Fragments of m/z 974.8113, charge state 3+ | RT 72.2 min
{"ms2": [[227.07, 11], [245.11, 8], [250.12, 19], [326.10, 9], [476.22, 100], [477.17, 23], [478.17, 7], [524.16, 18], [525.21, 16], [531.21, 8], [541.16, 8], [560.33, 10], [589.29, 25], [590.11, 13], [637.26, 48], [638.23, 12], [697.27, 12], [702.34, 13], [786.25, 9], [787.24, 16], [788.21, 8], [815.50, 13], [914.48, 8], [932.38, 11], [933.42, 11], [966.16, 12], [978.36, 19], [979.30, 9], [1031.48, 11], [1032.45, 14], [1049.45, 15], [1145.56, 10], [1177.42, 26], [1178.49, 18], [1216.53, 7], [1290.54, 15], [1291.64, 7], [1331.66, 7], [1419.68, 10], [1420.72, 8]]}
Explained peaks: 250.12 (y2); 476.22 (y4); 589.29 (y5); 702.34 (y6); 815.50 (y7); 914.48 (y8); 1331.66 (y12); 524.16 (b5); 637.26 (b6); 978.36 (b9); 1049.45 (b10); 1177.42 (b11); 1290.54 (b12); 1419.68 (b13); 1031.48 (b10-H2O); 1032.45 (b10-NH3); 787.24 (b15-H2O^2+); 477.17 (y4 13C); 638.23 (b6 13C); 979.30 (b9 13C); 1178.49 (b11 13C); 1291.64 (b12 13C); 1420.72 (b13 13C)
Shortlist:
#1 DGVHDIPEDAQLETAENSSVIIIPECK, probability 99%
Modified residues: none
Explained intensity: 73%
Cleavages seen: 14 of 26
Taxon: Homo sapiens
Residues the ladder does not order: D1-D5, P7-D9, T14-A15, E16-S19, P24-E25, C26-K27

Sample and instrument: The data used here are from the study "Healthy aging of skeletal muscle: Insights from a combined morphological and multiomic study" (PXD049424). The analysed material came from Homo sapiens. Sample details: material: skeletal muscle biopsy; clinical group: healthy (no neuromuscular disorder); extract: whole tissue protein lysate, tryptic digest. Digestion protease: trypsin. The fragmentation method was HCD, and the measurements were made on Orbitrap Fusion Lumos. MS2 resolution: low (0.5 m/z tolerance).